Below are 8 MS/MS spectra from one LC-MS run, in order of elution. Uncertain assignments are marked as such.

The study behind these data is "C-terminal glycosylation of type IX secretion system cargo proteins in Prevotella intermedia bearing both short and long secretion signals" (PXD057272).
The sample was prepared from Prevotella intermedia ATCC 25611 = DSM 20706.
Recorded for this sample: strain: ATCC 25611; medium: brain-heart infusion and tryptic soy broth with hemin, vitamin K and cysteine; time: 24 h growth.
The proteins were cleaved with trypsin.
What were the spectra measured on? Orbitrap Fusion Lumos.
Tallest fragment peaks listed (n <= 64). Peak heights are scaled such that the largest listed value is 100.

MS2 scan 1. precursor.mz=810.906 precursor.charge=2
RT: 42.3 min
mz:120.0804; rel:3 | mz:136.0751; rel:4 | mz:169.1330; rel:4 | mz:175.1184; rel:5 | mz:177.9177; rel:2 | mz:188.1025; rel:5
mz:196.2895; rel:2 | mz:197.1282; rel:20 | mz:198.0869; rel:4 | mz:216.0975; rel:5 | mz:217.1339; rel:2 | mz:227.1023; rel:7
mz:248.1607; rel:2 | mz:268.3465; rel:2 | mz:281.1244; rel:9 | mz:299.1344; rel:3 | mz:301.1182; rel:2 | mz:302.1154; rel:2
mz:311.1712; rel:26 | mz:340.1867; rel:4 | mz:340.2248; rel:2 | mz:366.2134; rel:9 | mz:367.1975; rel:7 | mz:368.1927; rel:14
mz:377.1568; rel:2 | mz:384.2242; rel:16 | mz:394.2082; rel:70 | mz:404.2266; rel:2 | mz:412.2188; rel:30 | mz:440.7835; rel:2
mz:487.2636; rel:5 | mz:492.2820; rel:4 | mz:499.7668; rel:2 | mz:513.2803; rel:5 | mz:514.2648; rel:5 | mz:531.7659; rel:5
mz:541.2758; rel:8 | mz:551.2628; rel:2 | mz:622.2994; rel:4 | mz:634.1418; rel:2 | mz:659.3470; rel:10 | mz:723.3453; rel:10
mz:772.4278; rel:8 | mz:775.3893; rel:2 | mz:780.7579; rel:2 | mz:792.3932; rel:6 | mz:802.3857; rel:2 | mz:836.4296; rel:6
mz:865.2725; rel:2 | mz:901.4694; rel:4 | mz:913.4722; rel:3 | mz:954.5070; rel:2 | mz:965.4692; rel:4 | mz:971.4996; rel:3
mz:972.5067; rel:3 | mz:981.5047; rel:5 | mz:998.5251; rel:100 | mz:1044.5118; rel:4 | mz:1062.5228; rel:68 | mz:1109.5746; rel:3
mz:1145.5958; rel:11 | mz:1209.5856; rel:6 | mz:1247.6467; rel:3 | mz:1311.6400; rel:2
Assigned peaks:
mz,ion
175.1184,y1 +R
404.2266,y3 +QT
551.2628,y4 +M[+15.9949]
622.2994,y5 +A
723.3453,y6 +T
836.4296,y7 +I
965.4692,y8 +E
1062.5228,y9 +P
531.7659,y9²⁺
1209.5856,y10 +F
197.1282,b2 +[+26.0157]-LG
311.1712,b3 +N
412.2188,b4 +T
487.2636,y4-CH4SO
659.3470,y6-CH4SO
772.4278,y7-CH4SO
901.4694,y8-CH4SO
998.5251,y9-CH4SO
1044.5118,y9-H2O
499.7668,y9-CH4SO²⁺
1145.5958,y10-CH4SO
394.2082,b4-H2O
541.2758,b5-H2O
981.5047,b9-H2O
169.1330,a2
384.2242,a4
802.3857,p-NH3²⁺
188.1025,int(NT-CO)
198.0869,int(NT-H2O)
216.0975,int(NT)
227.1023,int(PE)
340.1867,int(PEI)
120.0804,imm F
Candidates: {"[+26.0157]-LGNTFPEITAM[+15.9949]QTR": 0.90}
Modifications: an acetaldehyde adduct on the N-terminus and oxidation on M11
Monoisotopic mass: 1619.7977 Da
Residues the ladder does not order: L1-G2, Q12-T13

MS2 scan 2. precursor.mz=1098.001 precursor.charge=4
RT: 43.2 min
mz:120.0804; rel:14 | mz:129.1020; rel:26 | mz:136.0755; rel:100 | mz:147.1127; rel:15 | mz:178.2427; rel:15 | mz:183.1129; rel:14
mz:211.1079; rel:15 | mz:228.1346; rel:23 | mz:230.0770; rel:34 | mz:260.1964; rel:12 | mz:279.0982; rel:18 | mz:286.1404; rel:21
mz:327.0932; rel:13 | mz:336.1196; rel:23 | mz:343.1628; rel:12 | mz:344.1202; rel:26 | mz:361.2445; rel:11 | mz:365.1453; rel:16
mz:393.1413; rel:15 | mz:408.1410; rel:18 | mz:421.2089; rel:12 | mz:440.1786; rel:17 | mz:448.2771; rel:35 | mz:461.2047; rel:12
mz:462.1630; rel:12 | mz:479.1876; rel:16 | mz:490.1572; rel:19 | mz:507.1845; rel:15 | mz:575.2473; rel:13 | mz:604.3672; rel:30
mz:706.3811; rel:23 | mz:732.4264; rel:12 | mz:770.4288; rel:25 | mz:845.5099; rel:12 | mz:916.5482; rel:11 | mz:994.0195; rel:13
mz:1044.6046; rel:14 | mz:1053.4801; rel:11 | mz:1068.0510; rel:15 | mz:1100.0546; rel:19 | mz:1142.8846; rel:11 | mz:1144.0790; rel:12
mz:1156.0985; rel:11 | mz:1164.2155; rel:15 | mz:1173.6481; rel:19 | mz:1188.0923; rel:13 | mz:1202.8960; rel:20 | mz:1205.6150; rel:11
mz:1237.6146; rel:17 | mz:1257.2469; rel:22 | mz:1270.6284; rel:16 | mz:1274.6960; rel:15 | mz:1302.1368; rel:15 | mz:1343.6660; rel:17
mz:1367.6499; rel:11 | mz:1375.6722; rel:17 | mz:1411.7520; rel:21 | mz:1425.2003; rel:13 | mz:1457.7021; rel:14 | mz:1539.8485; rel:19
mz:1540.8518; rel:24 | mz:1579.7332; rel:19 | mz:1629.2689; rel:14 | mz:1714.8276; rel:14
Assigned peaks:
mz,ion
147.1127,y1 +K
260.1964,y2 +L
361.2445,y3 +T
448.2771,y4 +S
604.3672,y6 +GV
732.4264,y7 +Q
845.5099,y8 +L
916.5482,y9 +A
1044.6046,y10 +Q
1173.6481,y11 +E
1274.6960,y12 +T
1411.7520,y13 +H
706.3811,y13²⁺
1539.8485,y14 +K
770.4288,y14²⁺
994.0195,y18²⁺
1100.0546,y20²⁺ +PD
1237.6146,y23²⁺ +TSS
1302.1368,y24²⁺ +E
1375.6722,y25²⁺ +F
1164.2155,y31³⁺
228.1346,b2 +IN
343.1628,b3 +D
129.1020,y1-H2O
1205.6150,y23-CH4SO²⁺
1343.6660,y25-CH4SO²⁺
211.1079,b2-NH3
440.1786,b5-NH3
230.0770,int(ND)
279.0982,int(YD)
286.1404,int(DGL)
336.1196,int(YDG)
344.1202,int(NDGG)
393.1413,int(DGGY)
408.1410,int(YDE)
120.0804,imm F
136.0755,imm Y
1540.8518,y14 isotope
Candidates: {"INDGGYYDGLYDEYFETSSPDKGM[+15.9949]N[+0.9840]KHTEQALQGVSTLK as its M+1 isotope": 0.90}
Modifications: oxidation on M24 and deamidation on N25
Molecular formula: C191H283N47O70S
Monoisotopic mass: 4386.9751 Da
Residues the ladder does not order: I1-N2, G4-D8, G9-Y14, T17-S19, P20-D21, K22-N25, G34-V35

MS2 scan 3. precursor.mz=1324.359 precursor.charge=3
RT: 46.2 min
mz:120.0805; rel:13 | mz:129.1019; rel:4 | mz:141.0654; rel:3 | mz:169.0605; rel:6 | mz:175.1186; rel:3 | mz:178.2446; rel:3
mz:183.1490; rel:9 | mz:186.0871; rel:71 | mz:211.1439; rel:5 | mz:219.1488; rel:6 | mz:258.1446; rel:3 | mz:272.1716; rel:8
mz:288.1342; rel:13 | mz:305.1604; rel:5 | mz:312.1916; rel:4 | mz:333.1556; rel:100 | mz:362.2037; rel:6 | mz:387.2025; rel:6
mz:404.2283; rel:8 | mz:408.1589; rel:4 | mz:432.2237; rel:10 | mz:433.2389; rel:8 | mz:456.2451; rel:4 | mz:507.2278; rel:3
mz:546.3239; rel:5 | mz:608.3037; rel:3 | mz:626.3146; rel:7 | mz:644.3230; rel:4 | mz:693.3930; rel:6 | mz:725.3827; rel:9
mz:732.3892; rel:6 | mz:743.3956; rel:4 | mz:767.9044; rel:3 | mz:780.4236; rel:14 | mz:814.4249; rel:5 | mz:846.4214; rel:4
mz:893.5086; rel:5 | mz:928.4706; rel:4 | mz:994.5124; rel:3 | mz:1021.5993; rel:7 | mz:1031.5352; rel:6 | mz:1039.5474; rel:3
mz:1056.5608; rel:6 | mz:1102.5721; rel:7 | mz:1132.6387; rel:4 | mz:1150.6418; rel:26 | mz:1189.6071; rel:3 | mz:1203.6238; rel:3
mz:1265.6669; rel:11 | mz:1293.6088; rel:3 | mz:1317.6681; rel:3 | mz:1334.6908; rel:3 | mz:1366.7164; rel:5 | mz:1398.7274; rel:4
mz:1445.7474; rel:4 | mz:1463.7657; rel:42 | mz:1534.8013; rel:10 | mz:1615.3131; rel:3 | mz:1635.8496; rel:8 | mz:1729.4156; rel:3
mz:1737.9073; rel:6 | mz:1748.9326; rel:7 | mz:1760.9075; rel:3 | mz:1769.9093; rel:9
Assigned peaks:
mz,ion
362.2037,y3 +SQK
433.2389,y4 +A
546.3239,y5 +I
693.3930,y6 +F
780.4236,y7 +S
893.5086,y8 +I
725.3827,y14²⁺
1769.9093,y33²⁺
186.0871,b2 +AN
333.1556,b3 +F
432.2237,b4 +V
129.1019,y1-H2O
258.1446,y2-NH3
1737.9073,y33-CH4SO²⁺
169.0605,b2-NH3
305.1604,a3
404.2283,a4
408.1589,int(PYM[+15.9949])
507.2278,int(PYM[+15.9949]V)
120.0805,imm F
Candidates: {"ANFVPVTENSTVANKPYM[+15.9949]VEVLTAPTDATISFIASQK as its M+1 isotope": 0.75}

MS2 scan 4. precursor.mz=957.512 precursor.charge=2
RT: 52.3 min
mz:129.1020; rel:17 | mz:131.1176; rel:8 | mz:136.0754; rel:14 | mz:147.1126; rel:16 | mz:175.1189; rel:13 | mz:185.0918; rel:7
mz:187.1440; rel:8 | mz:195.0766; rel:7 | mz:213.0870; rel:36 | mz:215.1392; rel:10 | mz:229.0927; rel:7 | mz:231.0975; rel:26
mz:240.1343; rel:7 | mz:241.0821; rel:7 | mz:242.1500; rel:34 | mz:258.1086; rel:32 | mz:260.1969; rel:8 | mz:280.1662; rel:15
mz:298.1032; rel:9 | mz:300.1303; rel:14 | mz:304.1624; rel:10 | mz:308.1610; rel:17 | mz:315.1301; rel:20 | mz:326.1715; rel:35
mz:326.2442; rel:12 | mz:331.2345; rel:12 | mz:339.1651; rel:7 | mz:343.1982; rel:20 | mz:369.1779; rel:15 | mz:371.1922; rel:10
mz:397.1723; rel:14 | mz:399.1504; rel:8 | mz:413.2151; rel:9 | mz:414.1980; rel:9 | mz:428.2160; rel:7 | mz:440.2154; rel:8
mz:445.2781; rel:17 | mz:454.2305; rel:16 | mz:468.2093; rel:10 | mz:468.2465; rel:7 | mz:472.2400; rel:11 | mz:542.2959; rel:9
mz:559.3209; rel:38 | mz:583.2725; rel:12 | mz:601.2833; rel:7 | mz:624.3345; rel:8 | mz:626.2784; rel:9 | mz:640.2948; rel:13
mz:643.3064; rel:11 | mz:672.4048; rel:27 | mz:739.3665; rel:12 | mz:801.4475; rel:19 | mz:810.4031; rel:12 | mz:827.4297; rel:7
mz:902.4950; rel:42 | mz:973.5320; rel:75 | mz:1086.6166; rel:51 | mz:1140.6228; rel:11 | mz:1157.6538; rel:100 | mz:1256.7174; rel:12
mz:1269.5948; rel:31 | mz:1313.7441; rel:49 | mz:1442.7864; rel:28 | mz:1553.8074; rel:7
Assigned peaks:
mz,ion
147.1126,y1 +K
260.1969,y2 +L
331.2345,y3 +A
445.2781,y4 +N
559.3209,y5 +N
672.4048,y6 +I
801.4475,y7 +E
902.4950,y8 +T
973.5320,y9 +A
1086.6166,y10 +L
1157.6538,y11 +A
1256.7174,y12 +V
1313.7441,y13 +G
1442.7864,y14 +E
231.0975,b2 +ET
472.2400,b4 +LQ
601.2833,b5 +E
129.1020,y1-H2O
542.2959,y5-NH3
1140.6228,y11-NH3
1553.8074,y15-NH3
213.0870,b2-H2O
326.1715,b3-H2O
454.2305,b4-H2O
583.2725,b5-H2O
640.2948,b6-H2O
739.3665,b7-H2O
810.4031,b8-H2O
187.1440,int(TL-CO)
215.1392,int(TL)
229.0927,int(NN)
242.1500,int(LQ)
258.1086,int(QE)
300.1303,int(NNA)
315.1301,int(QEG)
343.1982,int(TLQ)
371.1922,int(LQE)
413.2151,int(INNA)
414.1980,int(QEGV)
428.2160,int(LQEG)
Candidates: {"ETLQEGVALATEINNALK": 0.99}
Modifications: none
Molecular formula: C82H140N22O30
Monoisotopic mass: 1913.0106 Da
Residues the ladder does not order: E1-T2, L3-Q4

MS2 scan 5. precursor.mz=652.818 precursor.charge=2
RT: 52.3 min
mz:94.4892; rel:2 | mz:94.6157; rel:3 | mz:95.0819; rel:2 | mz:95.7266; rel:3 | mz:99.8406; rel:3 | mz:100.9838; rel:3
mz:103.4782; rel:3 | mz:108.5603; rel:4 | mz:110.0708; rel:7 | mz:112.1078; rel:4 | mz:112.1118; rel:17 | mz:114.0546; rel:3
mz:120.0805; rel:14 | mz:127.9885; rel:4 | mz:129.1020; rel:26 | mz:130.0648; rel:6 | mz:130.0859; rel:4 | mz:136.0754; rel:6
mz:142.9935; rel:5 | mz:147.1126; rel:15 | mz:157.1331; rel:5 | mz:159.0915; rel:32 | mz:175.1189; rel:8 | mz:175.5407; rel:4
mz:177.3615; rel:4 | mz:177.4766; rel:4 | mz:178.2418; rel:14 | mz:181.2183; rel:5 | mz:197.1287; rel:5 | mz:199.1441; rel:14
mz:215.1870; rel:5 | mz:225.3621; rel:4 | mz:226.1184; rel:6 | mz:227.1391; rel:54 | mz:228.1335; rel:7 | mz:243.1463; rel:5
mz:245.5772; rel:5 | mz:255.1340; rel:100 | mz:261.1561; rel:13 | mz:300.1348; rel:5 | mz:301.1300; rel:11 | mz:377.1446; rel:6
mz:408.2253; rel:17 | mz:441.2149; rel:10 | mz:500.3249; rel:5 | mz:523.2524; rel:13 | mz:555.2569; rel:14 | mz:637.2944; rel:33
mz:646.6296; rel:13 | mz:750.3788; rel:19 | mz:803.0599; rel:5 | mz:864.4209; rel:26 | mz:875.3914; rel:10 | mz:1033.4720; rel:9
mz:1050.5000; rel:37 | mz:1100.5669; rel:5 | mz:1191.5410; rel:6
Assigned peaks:
mz,ion
147.1126,y1 +K
261.1561,y2 +N
408.2253,y3 +F
523.2524,y4 +D
637.2944,y5 +N
750.3788,y6 +I
864.4209,y7 +N
1050.5000,y8 +W
255.1340,b2 +[+26.0157]-ID
441.2149,b3 +W
555.2569,b4 +N
129.1020,y1-H2O
130.0859,y1-NH3
243.1463,y2-H2O
1033.4720,y8-NH3
112.1118,a1
227.1391,a2
228.1335,int(NI)
301.1300,int(WN)
377.1446,int(NDF)
120.0805,imm F
159.0915,imm W
Candidates: {"[+26.0157]-IDWNINDFNK": 0.75}

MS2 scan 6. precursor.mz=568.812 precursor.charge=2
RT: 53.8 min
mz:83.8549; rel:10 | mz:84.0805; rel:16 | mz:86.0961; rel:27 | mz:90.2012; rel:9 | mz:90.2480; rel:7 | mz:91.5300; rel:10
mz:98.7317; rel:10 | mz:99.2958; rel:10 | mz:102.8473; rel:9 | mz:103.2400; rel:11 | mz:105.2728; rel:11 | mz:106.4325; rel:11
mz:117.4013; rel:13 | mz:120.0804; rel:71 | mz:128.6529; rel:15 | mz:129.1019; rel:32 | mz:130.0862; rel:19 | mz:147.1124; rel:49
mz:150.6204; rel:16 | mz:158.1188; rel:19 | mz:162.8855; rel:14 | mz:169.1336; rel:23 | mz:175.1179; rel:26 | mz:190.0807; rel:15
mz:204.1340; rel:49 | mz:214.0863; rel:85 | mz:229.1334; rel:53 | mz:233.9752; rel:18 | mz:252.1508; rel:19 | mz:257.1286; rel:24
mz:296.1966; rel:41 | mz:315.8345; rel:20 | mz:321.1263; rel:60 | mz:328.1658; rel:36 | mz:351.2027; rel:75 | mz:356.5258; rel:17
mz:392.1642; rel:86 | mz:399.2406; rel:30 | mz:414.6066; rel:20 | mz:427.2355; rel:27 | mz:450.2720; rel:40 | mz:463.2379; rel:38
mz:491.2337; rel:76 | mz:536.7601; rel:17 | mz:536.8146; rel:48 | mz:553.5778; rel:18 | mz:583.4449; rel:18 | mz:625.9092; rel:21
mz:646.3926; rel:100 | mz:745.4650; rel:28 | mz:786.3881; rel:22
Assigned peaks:
mz,ion
147.1124,y1 +K
204.1340,y2 +G
351.2027,y3 +F
450.2720,y4 +V
646.3926,y6 +PV
745.4650,y7 +V
321.1263,b2 +[+42.0106]-FM
392.1642,b3 +A
491.2337,b4 +V
129.1019,y1-H2O
130.0862,y1-NH3
463.2379,a4
296.1966,int(VPV)
84.0805,imm K-NH3
120.0804,imm F
Candidates: {"[+42.0106]-FMAVPVVFGK": 0.90}
Modifications: acetylation on the N-terminus
Molecular formula: C56H85N11O12S
Monoisotopic mass: 1135.6100 Da
Residues the ladder does not order: F1-M2, P5-V6

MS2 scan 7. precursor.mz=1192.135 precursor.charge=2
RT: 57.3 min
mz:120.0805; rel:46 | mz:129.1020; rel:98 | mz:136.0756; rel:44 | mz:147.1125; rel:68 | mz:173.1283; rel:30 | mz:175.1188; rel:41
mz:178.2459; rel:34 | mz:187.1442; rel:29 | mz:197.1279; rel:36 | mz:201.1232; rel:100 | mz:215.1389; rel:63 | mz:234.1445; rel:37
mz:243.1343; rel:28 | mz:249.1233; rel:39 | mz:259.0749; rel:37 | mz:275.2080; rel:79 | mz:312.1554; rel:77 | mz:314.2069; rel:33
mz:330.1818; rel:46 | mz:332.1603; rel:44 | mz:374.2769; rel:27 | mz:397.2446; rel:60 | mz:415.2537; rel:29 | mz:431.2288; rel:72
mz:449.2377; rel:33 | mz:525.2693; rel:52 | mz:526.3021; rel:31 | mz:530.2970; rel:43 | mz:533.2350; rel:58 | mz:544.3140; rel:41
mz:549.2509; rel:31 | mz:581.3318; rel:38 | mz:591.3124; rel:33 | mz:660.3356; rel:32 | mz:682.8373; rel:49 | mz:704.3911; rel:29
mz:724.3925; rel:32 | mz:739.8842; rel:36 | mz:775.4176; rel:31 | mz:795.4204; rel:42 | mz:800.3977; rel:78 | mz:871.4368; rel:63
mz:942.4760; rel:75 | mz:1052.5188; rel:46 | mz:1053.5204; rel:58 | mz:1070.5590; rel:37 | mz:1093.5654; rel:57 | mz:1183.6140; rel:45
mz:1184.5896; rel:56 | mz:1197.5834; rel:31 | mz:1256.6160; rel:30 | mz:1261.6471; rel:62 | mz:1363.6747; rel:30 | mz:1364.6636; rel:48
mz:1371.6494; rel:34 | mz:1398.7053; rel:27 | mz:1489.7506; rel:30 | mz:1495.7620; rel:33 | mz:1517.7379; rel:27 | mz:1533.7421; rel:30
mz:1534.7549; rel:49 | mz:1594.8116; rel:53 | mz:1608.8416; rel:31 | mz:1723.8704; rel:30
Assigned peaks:
mz,ion
147.1125,y1 +K
275.2080,y2 +K
374.2769,y3 +V
525.2693,y4 +C[+47.9847]
800.3977,y6 +FQ
871.4368,y7 +A
942.4760,y8 +A
1184.5896,y10 +LE
1594.8116,y14
201.1232,b2 +TV
314.2069,b3 +I
415.2537,b4 +T
129.1020,y1-H2O
397.2446,b4-H2O
544.3140,b5-H2O
173.1283,a2
1183.6140,p-NH3²⁺
312.1554,int(PDV)
120.0805,imm F
Candidates: {"TVITFVGAPDVVLEAAFQC[+47.9847]VKK": 0.90}
Modifications: trioxidation on C19
Molecular formula: C108H175N25O33S
Monoisotopic mass: 2382.2505 Da
Residues the ladder does not order: T1-V2, F5-A8, P9-V12, L13-E14, F17-Q18

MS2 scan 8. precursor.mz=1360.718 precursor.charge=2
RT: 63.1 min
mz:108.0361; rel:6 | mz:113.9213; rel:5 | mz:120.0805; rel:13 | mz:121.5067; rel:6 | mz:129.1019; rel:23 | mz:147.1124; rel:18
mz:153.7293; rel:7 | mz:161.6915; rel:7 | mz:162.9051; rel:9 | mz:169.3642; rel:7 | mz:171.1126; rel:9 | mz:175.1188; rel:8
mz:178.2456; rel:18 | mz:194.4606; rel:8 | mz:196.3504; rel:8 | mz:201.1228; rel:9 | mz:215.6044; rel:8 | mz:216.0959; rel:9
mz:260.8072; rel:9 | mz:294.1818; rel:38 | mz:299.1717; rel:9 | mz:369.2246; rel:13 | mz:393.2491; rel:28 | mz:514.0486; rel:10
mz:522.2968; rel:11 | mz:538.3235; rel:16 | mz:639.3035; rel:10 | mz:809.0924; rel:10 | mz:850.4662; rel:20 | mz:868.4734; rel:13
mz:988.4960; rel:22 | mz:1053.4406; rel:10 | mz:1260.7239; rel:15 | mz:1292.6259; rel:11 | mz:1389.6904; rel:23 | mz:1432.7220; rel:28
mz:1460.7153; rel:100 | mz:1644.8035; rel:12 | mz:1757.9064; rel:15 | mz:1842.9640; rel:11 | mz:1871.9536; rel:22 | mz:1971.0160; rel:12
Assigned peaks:
mz,ion
147.1124,y1 +K
294.1818,y2 +F
393.2491,y3 +V
522.2968,y4 +E
850.4662,y8
1260.7239,y12
988.4960,b8
1389.6904,b12
1460.7153,b13 +A
1644.8035,b15 +PS
1757.9064,b16 +I
129.1019,y1-H2O
171.1126,int(IG)
201.1228,int(SL)
216.0959,int(GAS)
120.0805,imm F
Candidates: {"QNS[-18.0106]RPYLFSNSLAPSIIGASLEVFK": 0.20, "QNSRPYLFSNS[-18.0106]LAPSIIGASLEVFK": 0.05, "QNSRPYLFS[-18.0106]NSLAPSIIGASLEVFK": 0.05}
These differ only in where the modification sits.